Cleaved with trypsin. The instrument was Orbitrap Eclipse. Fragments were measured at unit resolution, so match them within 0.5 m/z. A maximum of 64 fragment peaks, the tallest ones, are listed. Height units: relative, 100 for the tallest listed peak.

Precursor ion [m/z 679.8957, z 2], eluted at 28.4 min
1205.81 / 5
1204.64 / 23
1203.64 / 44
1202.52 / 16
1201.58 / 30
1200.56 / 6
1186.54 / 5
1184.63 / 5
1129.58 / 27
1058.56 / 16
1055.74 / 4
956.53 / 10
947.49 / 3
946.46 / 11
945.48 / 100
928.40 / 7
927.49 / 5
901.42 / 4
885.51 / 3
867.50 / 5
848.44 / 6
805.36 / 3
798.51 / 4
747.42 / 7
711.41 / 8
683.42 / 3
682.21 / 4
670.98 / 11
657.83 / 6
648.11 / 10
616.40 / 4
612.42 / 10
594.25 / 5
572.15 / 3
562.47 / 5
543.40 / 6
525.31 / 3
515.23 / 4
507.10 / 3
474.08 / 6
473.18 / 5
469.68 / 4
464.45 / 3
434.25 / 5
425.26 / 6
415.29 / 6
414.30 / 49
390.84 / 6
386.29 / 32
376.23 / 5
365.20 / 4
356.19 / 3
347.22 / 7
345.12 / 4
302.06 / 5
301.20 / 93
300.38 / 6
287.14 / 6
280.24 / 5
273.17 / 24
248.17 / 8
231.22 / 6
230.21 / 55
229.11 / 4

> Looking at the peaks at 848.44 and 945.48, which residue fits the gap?
The observed gap, 97.04, agrees with the residue mass of proline (P), 97.05.

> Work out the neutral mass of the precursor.
Subtract 1.00728 from the m/z and multiply the result by 2: 1357.777 Da.

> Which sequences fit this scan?
1. (tmt)-AIPTVSSAVER [0.99]

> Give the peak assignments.
747.42  y_7
848.44  y_8
945.48  y_9
1058.56  y_10
301.20  b_1
414.30  b_2
612.42  b_4
711.41  b_5
798.51  b_6
885.51  b_7
956.53  b_8
1055.74  b_9
1184.63  b_10
287.14  y_2-NH3
927.49  y_9-H2O
867.50  b_7-H2O
273.17  a_1
386.29  a_2
670.98  p-H2O^2+
415.29  b_2 iso1
946.46  y_9 iso1

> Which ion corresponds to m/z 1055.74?
The signal at m/z 1055.74 is annotated b_9: the first 9 residues (AIPTVSSAV), charge 1+.